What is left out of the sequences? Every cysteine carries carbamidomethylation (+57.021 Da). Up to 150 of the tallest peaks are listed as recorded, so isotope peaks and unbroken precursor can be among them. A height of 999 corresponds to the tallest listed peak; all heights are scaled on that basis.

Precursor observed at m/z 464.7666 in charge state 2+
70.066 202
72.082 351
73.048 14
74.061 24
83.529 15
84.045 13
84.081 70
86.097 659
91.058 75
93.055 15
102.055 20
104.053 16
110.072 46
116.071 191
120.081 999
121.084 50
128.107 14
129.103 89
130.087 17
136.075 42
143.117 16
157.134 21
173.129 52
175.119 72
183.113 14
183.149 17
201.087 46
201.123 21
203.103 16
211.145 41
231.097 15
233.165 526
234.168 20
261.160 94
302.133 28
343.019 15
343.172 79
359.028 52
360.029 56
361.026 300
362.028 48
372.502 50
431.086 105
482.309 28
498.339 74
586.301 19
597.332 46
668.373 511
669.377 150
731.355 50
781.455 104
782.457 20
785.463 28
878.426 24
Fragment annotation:
  70.066 P immonium
  86.097 L/I immonium
  116.071 y1
  120.081 F immonium
  121.084 F immonium M+1
  211.145 y2-H2O
  233.165 a2
  234.168 a2 M+1
  261.160 b2
  343.172 ADR internal
  482.309 y4
  586.301 b5-NH3
  597.332 y5
  668.373 y6
  669.377 y6 M+1
  781.455 y7
  782.457 y7 M+1
Proposed sequence: FLADRPLP [almost certain, 98%]
Molecular formula: C44H69N11O11 | Monoisotopic mass: 927.5178 Da | Matched intensity: 66% | Protein's organism: Caulobacter vibrioides

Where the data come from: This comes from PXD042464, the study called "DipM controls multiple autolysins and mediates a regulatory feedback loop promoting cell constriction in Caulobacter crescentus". The material is from Caulobacter vibrioides. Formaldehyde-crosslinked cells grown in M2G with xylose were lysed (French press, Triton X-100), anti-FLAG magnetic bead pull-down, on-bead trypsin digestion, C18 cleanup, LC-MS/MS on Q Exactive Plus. Sample conditions: strain: NA1000 derivative; material: cells; extract: anti-FLAG co-immunoprecipitation after formaldehyde crosslinking. Proteolysis was carried out with trypsin. Which instrument and fragmentation? Q Exactive Plus and HCD.